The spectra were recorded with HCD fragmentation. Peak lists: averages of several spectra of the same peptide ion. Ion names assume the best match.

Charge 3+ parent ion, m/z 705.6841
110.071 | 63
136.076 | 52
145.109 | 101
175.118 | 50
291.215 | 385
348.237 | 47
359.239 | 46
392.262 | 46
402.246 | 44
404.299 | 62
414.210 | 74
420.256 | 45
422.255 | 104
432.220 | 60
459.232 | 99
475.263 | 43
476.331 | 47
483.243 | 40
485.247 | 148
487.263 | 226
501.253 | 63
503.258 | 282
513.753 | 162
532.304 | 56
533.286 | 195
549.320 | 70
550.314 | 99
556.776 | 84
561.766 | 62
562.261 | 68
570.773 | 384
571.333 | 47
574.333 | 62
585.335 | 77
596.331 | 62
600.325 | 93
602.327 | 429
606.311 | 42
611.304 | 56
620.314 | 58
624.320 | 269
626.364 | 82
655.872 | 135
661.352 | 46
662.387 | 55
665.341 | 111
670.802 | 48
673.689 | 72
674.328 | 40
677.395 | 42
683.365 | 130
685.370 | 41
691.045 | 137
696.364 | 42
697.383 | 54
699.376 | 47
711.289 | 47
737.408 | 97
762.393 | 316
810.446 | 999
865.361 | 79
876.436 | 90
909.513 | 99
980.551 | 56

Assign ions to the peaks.
291.215 -> y1, 422.255 -> y2, 550.314 -> y3, 665.341 -> y4, 762.393 -> y5, 876.436 -> y6, 487.263 -> b3, 624.320 -> b4, 737.408 -> b5, 513.753 -> b8++, 570.773 -> b9++, 532.304 -> y3-H2O, 533.286 -> y3-NH3, 606.311 -> b4-H2O, 561.766 -> b9-H2O++, 562.261 -> b9-NH3++, 611.304 -> b10-H2O++, 596.331 -> a4, 110.071 -> imm. H, 145.109 -> whole tag

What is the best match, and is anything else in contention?
1. [iTRAQ4plex]-LNDHISSDNVNPDQMK[iTRAQ4plex]	0.99

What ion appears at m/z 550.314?
Peak m/z 550.314 -> y3: the last 3 residues (QMK), charge 1+.